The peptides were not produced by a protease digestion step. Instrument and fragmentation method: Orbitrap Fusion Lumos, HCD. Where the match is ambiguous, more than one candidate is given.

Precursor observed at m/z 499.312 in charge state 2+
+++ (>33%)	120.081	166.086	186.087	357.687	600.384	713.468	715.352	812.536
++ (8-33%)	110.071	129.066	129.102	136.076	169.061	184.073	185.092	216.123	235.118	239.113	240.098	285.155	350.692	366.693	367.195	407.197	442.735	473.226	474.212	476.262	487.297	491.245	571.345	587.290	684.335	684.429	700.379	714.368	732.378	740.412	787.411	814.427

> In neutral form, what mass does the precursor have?
996.609 Da, obtained as 2 × (m/z − 1.00728).

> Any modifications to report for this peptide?
Nope.

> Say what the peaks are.
ion	m/z
b2-NH3	169.061
b2	186.087
b3	285.155
y4	487.297
y5	600.384
y6	713.468
y7	812.536

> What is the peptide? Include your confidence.
GQVLLRAQL
Confidence: 0.99